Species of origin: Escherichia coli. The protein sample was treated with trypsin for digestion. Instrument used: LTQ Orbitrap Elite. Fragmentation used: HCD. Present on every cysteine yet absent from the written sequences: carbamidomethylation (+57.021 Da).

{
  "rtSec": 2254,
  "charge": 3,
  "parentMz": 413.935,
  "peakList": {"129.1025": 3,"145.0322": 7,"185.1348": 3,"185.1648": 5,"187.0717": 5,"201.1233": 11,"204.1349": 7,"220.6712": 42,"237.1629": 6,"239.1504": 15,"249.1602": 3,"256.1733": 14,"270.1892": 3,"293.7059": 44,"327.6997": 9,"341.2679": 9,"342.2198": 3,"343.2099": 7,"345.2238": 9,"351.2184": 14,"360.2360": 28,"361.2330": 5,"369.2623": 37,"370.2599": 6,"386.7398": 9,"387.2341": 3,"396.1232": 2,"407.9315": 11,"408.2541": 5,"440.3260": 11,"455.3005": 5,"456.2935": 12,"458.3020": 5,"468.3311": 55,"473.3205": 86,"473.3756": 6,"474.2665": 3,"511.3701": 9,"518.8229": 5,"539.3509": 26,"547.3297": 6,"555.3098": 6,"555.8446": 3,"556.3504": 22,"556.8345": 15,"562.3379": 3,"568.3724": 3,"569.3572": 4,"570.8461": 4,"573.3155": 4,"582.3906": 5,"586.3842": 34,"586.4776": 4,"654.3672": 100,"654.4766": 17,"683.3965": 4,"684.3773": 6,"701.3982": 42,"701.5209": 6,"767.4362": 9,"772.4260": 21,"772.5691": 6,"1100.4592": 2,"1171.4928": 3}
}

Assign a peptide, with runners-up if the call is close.
1. VRLVADLIRGK | 99%

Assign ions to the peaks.
473.3205 = y4+, 468.3311 = b4+, 293.7059 = y5++, 369.2623 = b3+, 586.3842 = y5+, 360.2360 = y3+, 539.3509 = b5+, 239.1504 = b2-NH3+, 351.2184 = y6++, 256.1733 = b2+, 456.2935 = y4-NH3+, 407.9315 = parent-H2O+++, 511.3701 = a5+, 341.2679 = a3+, 386.7398 = y7++, 327.6997 = b6++, 343.2099 = y3-NH3+, 204.1349 = y2+, 237.1629 = y4++, 370.2599 = b3+ 13C, 547.3297 = b10++, 408.2541 = parent-NH3+++, 518.8229 = b9++, 187.0717 = int. AD, 361.2330 = y3+ 13C, 569.3572 = y5-NH3+, 683.3965 = y6-H2O+, 570.8461 = y10++, 270.1892 = b5++, 342.2198 = y6-H2O++, 185.1348 = b3++, 562.3379 = y10-NH3++, 129.1025 = y1-H2O+

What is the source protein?
Large ribosomal subunit protein uL22 (rplV, P61177), residues 17 to 27.

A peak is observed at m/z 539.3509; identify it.
Assignment for m/z 539.3509: b5+, i.e. the first 5 residues (VRLVA), charge 1+.

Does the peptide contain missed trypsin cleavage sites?
2, located after R2 and R9.

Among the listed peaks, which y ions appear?
y2, y3, y4, y5, y6, y7 and y10.